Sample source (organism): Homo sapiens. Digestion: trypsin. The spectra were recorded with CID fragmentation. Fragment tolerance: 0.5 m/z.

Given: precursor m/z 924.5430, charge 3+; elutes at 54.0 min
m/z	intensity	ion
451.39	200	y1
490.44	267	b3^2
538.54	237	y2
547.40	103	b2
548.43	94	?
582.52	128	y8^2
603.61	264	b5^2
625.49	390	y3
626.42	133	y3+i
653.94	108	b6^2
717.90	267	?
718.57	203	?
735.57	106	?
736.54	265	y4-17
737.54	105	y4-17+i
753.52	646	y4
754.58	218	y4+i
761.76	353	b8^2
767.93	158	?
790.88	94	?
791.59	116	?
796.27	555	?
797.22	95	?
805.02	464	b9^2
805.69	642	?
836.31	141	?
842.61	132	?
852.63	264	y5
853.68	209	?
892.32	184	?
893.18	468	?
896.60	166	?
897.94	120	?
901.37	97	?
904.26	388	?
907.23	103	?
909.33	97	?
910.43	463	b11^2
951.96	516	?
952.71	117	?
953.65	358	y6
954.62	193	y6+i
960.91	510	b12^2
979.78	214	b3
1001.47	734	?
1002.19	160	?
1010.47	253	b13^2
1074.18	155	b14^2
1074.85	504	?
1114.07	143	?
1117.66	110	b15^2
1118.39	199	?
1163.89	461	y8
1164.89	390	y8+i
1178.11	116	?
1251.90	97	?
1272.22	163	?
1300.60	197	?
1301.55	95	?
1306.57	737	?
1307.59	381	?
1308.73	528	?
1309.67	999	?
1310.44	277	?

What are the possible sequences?
(tmtpro)-LEK(tmtpro)PETQSSPITVQSSK(tmtpro)
P(correct): 99%
Lower-ranked matches: none close

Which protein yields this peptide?
Integrator complex subunit 12 (INTS12, Q96CB8), residues 120 to 136.

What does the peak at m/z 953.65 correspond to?
The signal at m/z 953.65 is annotated y6: the last 6 residues (TVQSSK), charge 1+.